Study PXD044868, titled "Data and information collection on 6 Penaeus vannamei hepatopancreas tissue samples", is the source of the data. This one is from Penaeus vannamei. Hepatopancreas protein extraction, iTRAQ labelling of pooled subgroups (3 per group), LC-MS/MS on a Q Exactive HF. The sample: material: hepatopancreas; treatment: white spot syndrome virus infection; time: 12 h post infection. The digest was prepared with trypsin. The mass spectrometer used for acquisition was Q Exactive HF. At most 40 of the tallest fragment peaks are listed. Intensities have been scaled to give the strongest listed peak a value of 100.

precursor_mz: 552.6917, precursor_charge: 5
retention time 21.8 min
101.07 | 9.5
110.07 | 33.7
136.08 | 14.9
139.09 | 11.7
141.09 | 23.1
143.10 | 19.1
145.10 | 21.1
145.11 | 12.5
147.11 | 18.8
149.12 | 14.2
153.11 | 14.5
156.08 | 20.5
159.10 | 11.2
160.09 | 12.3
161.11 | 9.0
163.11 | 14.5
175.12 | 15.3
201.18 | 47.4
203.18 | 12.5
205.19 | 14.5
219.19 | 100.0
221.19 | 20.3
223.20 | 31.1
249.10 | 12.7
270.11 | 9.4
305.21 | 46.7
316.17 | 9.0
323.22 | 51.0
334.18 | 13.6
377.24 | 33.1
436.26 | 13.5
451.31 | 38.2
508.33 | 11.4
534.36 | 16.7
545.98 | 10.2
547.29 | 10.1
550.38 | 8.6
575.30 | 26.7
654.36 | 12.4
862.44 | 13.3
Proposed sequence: (+304.21)-QSTQTSVPGDFPHRDHDVK(+304.21) [about even]
Observed mass: 2758.422 Da
Ion assignments: 451.31 (y1), 550.38 (y2), 654.36 (y8(2+)), 862.44 (y12(2+)), 575.30 (y12(3+)), 101.07 (Q immonium), 110.07 (H immonium)